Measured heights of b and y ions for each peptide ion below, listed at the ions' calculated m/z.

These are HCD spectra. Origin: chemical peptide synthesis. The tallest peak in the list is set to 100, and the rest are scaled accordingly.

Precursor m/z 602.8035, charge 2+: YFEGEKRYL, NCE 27
295.17: 2 (y2+) / 311.14: 33 (b2+) / 383.22: 8 (y6++) / 440.18: 8 (b3+) / 447.74: 35 (y7++) / 451.27: 10 (y3+) / 455.72: 4 (b7++) / 521.27: 62 (y8++) / 537.26: 6 (b8++) / 579.36: 19 (y4+)
708.40: 8 (y5+) / 765.43: 60 (y6+) / 894.47: 100 (y7+) / 910.44: 4 (b7+) / 1041.54: 17 (y8+)

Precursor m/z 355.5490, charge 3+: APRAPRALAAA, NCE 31
161.09: 12 (y2+) / 169.10: 1 (b2+) / 325.20: 23 (b3+) / 360.72: 15 (b7++) / 396.24: 3 (b4+) / 417.26: 50 (b8++) / 452.78: 100 (b9++) / 488.30: 26 (b10++) / 833.51: 3 (b8+) / 904.55: 5 (b9+)

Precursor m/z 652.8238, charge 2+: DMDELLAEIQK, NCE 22
147.11: 17 (y1+) / 247.07: 30 (b2+) / 275.17: 13 (y2+) / 362.10: 28 (b3+) / 388.26: 18 (y3+) / 491.14: 42 (b4+) / 517.30: 42 (y4+) / 529.79: 5 (y9++) / 588.34: 97 (y5+) / 595.31: 2 (y10++)
604.23: 49 (b5+) / 701.42: 100 (y6+) / 717.31: 35 (b6+) / 788.35: 18 (b7+) / 814.50: 47 (y7+) / 917.39: 12 (b8+) / 943.55: 21 (y8+) / 1030.48: 8 (b9+) / 1058.57: 52 (y9+) / 1158.53: 3 (b10+)

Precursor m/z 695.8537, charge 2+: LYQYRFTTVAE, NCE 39
148.06: 100 (y1+) / 219.10: 75 (y2+) / 277.15: 18 (b2+) / 405.21: 14 (b3+) / 568.28: 4 (b4+) / 724.38: 16 (b5+) / 823.43: 5 (y7+) / 871.45: 6 (b6+) / 972.49: 9 (b7+) / 986.49: 14 (y8+)
1073.54: 28 (b8+) / 1114.55: 19 (y9+) / 1172.61: 7 (b9+) / 1277.62: 4 (y10+)

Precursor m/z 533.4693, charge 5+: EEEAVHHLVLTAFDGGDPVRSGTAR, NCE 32
175.12: 6 (y1+) / 259.09: 3 (b2+) / 281.83: 7 (y8+++) / 324.18: 2 (y6++) / 373.72: 4 (y7++) / 388.14: 1 (b3+) / 416.68: 1 (b7++) / 422.24: 100 (y8++) / 445.55: 1 (y13+++) / 473.22: 12 (b8++)
479.76: 7 (y9++) / 491.26: 4 (y5+) / 508.27: 14 (y10++) / 522.76: 17 (b9++) / 536.78: 80 (y11++) / 550.27: 1 (b15+++) / 579.30: 10 (b10++) / 594.29: 80 (y12++) / 629.82: 8 (b11++) / 665.34: 9 (b12++)
667.83: 16 (y13++) / 703.34: 4 (y14++) / 832.36: 3 (b7+) / 945.44: 4 (b8+) / 1044.51: 4 (b9+)

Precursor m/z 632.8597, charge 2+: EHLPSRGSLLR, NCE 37
175.12: 58 (y1+) / 267.11: 100 (b2+) / 288.20: 3 (y2+) / 380.19: 45 (b3+) / 443.27: 21 (y8++) / 488.32: 1 (y4+) / 489.26: 1 (b9++) / 499.81: 10 (y9++) / 545.34: 11 (y5+) / 545.80: 1 (b10++)
568.34: 62 (y10++) / 720.38: 2 (b6+) / 864.43: 1 (b8+) / 885.53: 12 (y8+) / 977.52: 8 (b9+) / 998.61: 3 (y9+) / 1090.60: 11 (b10+)

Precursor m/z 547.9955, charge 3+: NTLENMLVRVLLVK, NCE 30
147.11: 18 (y1+) / 216.10: 24 (b2+) / 246.18: 11 (y2+) / 329.18: 3 (b3+) / 359.27: 4 (y3+) / 364.26: 2 (y6++) / 413.80: 2 (y7++) / 470.34: 4 (y8++) / 472.35: 2 (y4+) / 535.86: 5 (y9++)
592.88: 32 (y10++) / 657.40: 91 (y11++) / 713.94: 100 (y12++) / 727.52: 2 (y6+) / 764.47: 12 (y13++) / 826.59: 3 (y7+) / 939.67: 3 (y8+) / 1070.71: 2 (y9+) / 1184.75: 2 (y10+)